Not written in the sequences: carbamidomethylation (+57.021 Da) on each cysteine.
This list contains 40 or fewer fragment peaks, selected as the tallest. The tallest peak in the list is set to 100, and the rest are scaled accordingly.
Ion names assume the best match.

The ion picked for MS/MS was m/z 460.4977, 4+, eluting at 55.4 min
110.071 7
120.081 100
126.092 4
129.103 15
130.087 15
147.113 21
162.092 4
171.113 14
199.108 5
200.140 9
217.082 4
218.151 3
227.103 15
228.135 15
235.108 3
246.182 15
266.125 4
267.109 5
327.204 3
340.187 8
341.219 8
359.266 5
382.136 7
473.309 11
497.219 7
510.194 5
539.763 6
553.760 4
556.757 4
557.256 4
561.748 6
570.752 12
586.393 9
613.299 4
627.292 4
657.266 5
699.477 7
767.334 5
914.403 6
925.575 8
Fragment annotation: immonium F (120.081); y1 (147.113); internal LN (228.135); internal PE (227.103); y1-NH3 (130.087); y2 (246.182); y1-H2O (129.103); b9 2+ (570.752); y4 (473.309); y5 (586.393); internal LN-CO (200.140); internal ILN (341.219); y8 (925.575); internal PEI (340.187); immonium H (110.071); internal DEH (382.136); y6 (699.477); b9-H2O 2+ (561.748); b7 (914.403); internal PE-CO (199.108); internal EH (267.109); y3 (359.266); internal DEHQ (510.194); a1 (162.092); b10 2+ (627.292); internal HQ (266.125); internal NLV (327.204)
Best match: (ac)-FDEHQSKPEILNLVK 99%
PTMs: acetylation on the N-terminus | Elemental formula: C83H131N21O26 | Theoretical neutral mass: 1837.9574 Da | Precursor error: +2.3 ppm | Intensity explained: 83% | Residues the ladder does not order: F1-K7, P8-E9

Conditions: The sample analysed here came from Homo sapiens. The protein sample was treated with trypsin for digestion. Method used for fragmentation: HCD.